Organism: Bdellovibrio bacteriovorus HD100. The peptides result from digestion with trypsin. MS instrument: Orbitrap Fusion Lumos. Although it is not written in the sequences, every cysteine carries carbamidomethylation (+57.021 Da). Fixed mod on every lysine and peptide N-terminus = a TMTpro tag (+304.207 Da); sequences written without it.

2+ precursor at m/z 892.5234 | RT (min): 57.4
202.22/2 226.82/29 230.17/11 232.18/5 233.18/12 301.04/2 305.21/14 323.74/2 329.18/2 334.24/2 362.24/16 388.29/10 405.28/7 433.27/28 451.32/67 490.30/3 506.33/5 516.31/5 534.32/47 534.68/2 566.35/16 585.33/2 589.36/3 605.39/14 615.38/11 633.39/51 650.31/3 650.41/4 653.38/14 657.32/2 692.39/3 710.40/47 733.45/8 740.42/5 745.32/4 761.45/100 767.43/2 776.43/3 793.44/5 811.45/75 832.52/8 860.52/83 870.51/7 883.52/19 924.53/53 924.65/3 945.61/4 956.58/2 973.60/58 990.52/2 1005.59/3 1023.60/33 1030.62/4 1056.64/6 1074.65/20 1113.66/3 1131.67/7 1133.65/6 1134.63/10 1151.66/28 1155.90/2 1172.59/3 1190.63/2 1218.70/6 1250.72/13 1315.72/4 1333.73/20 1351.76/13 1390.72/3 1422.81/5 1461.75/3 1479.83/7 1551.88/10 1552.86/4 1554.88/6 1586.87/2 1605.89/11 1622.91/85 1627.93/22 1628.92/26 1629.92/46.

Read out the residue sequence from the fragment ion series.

Taking the precursor at m/z 892.5234 with its charge of 2+, we get a neutral mass of 1783.032 Da.

With water plus a proton (19.018) as the starting point, the y ladder from the C-terminus reads:
y1 451.32: +432.30 = K(+304.21)
y2 566.35: +115.03 = D
y3 653.38: +87.03 = S
y4 710.40: +57.02 = G
y5 811.45: +101.05 = T
y6 924.53: +113.08 = L/I
y7 1023.60: +99.07 = V
y8 1151.66: +128.06 = Q
y9 1250.72: +99.06 = V
y11 1422.81: +172.09 = a gap (could be A + T, in either order)
From: last y ion; to: whole peptide (MH+); difference: 361.23 = G with the terminal +304.21

b fragments, read from the N-terminus, starting with one proton (1.007):
b1 362.24: +361.23 = G with the terminal +304.21
b2 433.27: +71.03 = A
b3 534.32: +101.05 = T
b4 633.39: +99.07 = V
b5 761.45: +128.06 = Q
b6 860.52: +99.07 = V
b7 973.60: +113.08 = L/I
b8 1074.65: +101.05 = T
b9 1131.67: +57.02 = G
b10 1218.70: +87.03 = S
b11 1333.73: +115.03 = D
Interval from the last b ion to the full peptide (MH+ less H2O): 432.30 = K(+304.21)

The matching sequence is GATVQVITGSDK, which has a calculated mass of 1783.034 Da. These steps cannot tell L from I.

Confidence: 99%
Interpreted peaks: b5 761.45, b6 860.52, y5 811.45, y1 451.32, b7 973.60, y6 924.53, b4 633.39, y4 710.40, b3 534.32, y7 1023.60, y8 1151.66, b2 433.27, b8 1074.65, b11 1333.73, p-18^2+ 883.52, b1 362.24, y2 566.35, intact tag 305.21, a4 605.39, y3 653.38, y9 1250.72, b4-18 615.38, y8-17 1134.63, a6 832.52, a5 733.45, a2 405.28, b9 1131.67, b10 1218.70, y8-18 1133.65, b8-18 1056.64, y5-18 793.44, b3-18 516.31, y11 1422.81, a3 506.33, a7 945.61, b11-18 1315.72, b9-18 1113.66, y4-18 692.39, y7-18 1005.59, int TVQ 329.18, a1 334.24